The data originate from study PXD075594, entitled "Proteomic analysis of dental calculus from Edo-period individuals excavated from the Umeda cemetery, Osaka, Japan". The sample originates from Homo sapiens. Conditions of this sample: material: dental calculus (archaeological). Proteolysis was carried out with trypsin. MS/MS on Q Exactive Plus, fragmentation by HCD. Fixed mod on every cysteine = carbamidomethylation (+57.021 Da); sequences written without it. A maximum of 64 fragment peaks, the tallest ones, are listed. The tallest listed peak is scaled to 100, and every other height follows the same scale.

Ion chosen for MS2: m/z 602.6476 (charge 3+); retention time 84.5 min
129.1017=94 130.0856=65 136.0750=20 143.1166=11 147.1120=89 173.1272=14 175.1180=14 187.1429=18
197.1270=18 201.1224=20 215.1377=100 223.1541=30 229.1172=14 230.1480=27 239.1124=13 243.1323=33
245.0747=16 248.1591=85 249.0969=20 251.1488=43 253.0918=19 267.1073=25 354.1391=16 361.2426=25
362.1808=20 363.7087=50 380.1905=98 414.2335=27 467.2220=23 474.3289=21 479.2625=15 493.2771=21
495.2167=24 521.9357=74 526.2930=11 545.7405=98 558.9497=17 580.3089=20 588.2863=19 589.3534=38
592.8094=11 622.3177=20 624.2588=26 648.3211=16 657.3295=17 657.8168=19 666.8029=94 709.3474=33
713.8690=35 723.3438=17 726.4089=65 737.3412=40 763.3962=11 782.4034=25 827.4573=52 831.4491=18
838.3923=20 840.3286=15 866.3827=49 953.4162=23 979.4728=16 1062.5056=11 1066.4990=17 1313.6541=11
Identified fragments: 147.1120 y1 +K, 248.1591 y2 +T, 361.2426 y3 +I, 474.3289 y4 +I, 589.3534 y5 +D, 726.4089 y6 +H, 363.7087 y6(2+), 827.4573 y7 +T, 414.2335 y7(2+), 592.8094 y10(2+) +N(+0.98)EL, 1313.6541 y11 +E, 657.3295 y11(2+), 713.8690 y12(2+) +L, 782.4034 y13(2+) +H, 521.9357 y13(3+), 243.1323 b2 +LQ(+0.98), 380.1905 b3 +H, 493.2771 b4 +L, 622.3177 b5 +E, 737.3412 b6 +N(+0.98), 866.3827 b7 +E, 979.4728 b8 +L, 666.8029 b11(2+) +THD, 723.3438 b12(2+) +I, 129.1017 y1-H2O, 130.0856 y1-NH3, 230.1480 y2-H2O, 526.2930 y9-H2O(2+), 648.3211 y11-H2O(2+), 362.1808 b3-H2O, 1062.5056 b9-H2O, 215.1377 a2, 709.3474 a6, 838.3923 a7, 201.1224 internal DI-CO, 223.1541 internal HL-CO, 229.1172 internal DI, 239.1124 internal TH, 245.0747 internal EN(+0.98), 251.1488 internal HL, 253.0918 internal HD, 267.1073 internal Q(+0.98)H, 354.1391 internal THD, 467.2220 internal LTHD, 479.2625 internal HDII, 495.2167 internal HLEN(+0.98)
Ranking:
- LQ(+0.98)HLEN(+0.98)ELTHDIITK (confidence 98%)
Modifications: deamidation on Q2 and deamidation on N6
Elemental formula: C79H128N20O28
Calculated monoisotopic mass: 1804.9207 Da
Mass error: +0.2 ppm
Backbone bonds with an ion: 13 of 14
From protein: Alpha-1-antitrypsin (SERPINA1, P01009)
Location: 284-298
Order not shown by the fragments: L1-Q2